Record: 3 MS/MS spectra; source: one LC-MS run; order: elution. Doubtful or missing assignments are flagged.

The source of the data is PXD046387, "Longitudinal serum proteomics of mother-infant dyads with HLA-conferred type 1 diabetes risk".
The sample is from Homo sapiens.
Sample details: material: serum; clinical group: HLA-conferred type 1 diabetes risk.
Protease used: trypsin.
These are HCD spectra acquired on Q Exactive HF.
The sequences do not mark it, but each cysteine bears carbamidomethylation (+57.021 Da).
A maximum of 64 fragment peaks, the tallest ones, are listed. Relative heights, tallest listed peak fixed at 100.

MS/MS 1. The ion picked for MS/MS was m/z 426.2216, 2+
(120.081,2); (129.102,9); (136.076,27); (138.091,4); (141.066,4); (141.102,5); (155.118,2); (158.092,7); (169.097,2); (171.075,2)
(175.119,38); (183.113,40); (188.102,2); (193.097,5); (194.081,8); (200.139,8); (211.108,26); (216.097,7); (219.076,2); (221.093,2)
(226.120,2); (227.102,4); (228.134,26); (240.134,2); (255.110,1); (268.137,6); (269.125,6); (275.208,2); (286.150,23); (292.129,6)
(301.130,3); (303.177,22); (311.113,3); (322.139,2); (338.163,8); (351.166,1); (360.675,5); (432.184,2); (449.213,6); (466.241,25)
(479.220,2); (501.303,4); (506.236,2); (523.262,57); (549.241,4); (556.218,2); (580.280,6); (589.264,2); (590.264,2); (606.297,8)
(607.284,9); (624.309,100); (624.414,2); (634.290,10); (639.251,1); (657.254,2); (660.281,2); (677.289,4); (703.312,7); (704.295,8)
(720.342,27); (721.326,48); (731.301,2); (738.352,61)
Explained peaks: 175.12 = y1, 303.18 = y2, 466.24 = y3, 523.26 = y4, 624.31 = y5, 738.35 = y6, 228.13 = b2, 158.09 = y1-NH3, 286.15 = y2-NH3, 449.21 = y3-NH3, 506.24 = y4-NH3, 606.30 = y5-H2O, 607.28 = y5-NH3, 720.34 = y6-H2O, 721.33 = y6-NH3, 360.68 = y6-H2O++, 211.11 = b2-NH3, 200.14 = a2, 188.10 = internal NT-CO, 193.10 = internal GY-CO, 216.10 = internal NT, 221.09 = internal GY, 292.13 = internal YQ, 322.14 = internal TGY, 136.08 = Imm-Y
Call: LNTGYQR
Match confidence: near certain, 99%
Mass error: -1.3 ppm
Explained intensity: 75%
Bond coverage: 6 of 6
Cleavage: one end was not made by the enzyme

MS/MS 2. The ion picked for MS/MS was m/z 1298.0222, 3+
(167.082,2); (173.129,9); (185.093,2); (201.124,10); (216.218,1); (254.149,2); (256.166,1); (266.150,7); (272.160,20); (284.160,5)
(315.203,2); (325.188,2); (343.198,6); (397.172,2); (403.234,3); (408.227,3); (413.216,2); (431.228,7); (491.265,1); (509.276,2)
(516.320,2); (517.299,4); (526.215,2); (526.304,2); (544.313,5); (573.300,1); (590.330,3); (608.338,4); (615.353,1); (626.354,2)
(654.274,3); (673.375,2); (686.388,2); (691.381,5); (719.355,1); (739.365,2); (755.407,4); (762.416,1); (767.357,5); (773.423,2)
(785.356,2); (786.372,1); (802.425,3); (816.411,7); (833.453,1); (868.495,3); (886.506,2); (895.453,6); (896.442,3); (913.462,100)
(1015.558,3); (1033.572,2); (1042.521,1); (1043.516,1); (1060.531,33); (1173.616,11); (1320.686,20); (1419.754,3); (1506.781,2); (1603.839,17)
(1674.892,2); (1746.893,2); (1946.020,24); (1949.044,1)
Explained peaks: 1320.69 = y11, 1603.84 = y14, 802.43 = y14++, 1173.62 = y31+++, 1419.75 = b26++, 673.38 = b12-H2O++
Call: ELKPIRCAQGLPAIFEYTVVGEPAPTVTWFKENK picked at isotope +3
Match confidence: long shot, 30%

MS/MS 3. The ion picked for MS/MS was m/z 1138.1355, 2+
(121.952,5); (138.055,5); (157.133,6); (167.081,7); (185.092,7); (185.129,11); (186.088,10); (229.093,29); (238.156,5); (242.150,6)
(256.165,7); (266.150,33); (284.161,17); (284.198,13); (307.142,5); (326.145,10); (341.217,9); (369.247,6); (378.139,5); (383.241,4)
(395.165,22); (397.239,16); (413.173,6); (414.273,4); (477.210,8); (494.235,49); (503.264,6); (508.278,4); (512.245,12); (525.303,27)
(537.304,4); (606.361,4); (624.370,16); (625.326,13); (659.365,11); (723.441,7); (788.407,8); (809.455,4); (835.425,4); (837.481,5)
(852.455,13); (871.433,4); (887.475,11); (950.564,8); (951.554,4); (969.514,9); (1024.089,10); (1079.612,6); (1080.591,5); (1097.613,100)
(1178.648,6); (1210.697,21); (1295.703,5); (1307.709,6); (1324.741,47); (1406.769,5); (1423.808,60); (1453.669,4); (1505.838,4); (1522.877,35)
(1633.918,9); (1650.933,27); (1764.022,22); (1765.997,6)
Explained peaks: 307.14 = y2, 503.26 = y4, 659.37 = y5, 788.41 = y6, 887.48 = y7, 1097.61 = y9, 1210.70 = y10, 1324.74 = y11, 1423.81 = y12, 1522.88 = y13, 1650.93 = y14, 1764.02 = y15, 1024.09 = y18++, 229.09 = b2, 326.15 = b3, 413.17 = b4, 512.25 = b5, 625.33 = b6, 852.46 = b8, 1178.65 = b11, 1080.59 = y9-NH3, 1307.71 = y11-NH3, 1406.77 = y12-NH3, 1505.84 = y13-NH3, 1633.92 = y14-NH3, 395.17 = b4-H2O, 494.24 = b5-H2O, 835.43 = b8-NH3, 167.08 = internal PS-H2O, 185.09 = internal PS, 242.15 = internal LQ, 266.15 = internal PSV-H2O, 284.16 = internal PSV, 341.22 = internal VLQ, 525.30 = internal PSVLQ, 624.37 = internal PSVLQV
Call: [Carbamyl]-GQPSVLQVVNLPIVERPVCK
Match confidence: very likely, 85%
Mass error: +2.0 ppm
Explained intensity: 79%
Bond coverage: 15 of 19